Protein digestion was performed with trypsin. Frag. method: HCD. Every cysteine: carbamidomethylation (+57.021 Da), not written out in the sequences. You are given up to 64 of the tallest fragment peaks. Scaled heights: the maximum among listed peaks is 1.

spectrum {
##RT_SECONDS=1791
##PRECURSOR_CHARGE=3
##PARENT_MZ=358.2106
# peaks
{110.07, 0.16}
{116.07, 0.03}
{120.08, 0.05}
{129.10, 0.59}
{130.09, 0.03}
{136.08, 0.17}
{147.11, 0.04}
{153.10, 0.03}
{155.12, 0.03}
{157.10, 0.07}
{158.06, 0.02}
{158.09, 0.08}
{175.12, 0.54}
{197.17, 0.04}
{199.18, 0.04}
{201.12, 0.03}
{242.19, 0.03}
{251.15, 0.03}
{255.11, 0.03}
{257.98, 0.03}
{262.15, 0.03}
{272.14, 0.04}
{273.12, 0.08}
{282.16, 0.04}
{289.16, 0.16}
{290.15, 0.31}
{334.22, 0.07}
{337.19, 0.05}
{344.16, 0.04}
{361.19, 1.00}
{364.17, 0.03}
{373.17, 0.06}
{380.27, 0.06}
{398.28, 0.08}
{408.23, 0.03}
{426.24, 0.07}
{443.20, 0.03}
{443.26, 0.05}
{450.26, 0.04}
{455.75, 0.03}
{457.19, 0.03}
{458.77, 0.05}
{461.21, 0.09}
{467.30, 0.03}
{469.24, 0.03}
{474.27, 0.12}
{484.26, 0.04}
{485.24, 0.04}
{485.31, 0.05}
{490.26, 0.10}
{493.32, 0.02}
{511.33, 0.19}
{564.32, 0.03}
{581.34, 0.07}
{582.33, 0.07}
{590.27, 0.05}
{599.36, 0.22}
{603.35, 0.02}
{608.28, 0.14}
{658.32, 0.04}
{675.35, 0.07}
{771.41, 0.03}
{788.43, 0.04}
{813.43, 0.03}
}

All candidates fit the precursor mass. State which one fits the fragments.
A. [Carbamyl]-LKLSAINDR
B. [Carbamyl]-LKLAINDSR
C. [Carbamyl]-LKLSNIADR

Choose C, [Carbamyl]-LKLSNIADR.

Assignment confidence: 99%
Assignments:
y1 175.12
y2 290.15
y3 361.19
y4 474.27
y6 675.35
y7 788.43
y8 2+ 458.77
b1 157.10
b3 398.28
b4 485.31
b5 599.36
y1-NH3 158.09
y2-H2O 272.14
y2-NH3 273.12
y3-NH3 344.16
y6-NH3 658.32
y7-NH3 771.41
y8-NH3 2+ 450.26
b3-H2O 380.27
b4-H2O 467.30
b5-H2O 581.34
b5-NH3 582.33
a1 129.10
int LS 201.12
int KL 242.19
int KLSN 443.26